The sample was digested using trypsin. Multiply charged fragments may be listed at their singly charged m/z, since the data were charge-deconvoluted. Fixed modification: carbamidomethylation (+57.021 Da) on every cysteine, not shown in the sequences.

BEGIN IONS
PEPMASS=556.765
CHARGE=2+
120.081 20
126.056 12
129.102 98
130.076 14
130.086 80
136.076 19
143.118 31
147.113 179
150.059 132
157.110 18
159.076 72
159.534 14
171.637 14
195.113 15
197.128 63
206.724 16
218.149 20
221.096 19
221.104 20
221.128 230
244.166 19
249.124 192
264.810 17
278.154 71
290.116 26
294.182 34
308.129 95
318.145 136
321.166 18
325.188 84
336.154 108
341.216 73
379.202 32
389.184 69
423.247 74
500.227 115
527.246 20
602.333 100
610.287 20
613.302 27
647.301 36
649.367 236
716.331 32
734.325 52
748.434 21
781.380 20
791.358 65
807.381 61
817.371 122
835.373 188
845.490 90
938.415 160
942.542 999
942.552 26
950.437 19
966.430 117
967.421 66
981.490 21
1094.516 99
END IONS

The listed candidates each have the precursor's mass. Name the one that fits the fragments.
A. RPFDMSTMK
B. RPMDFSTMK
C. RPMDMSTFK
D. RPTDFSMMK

(B)

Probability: 99%
Peaks accounted for:
120.081	imm F
129.102	y1-H2O
130.086	y1-NH3
147.113	y1
278.154	y2
318.145	int. FST-H2O
336.154	int. FST
379.202	y3
500.227	b4
613.302	y5
647.301	b5
716.331	b6-H2O
734.325	b6
807.381	a7
817.371	b7-H2O
835.373	b7
938.415	y8-H2O
966.430	b8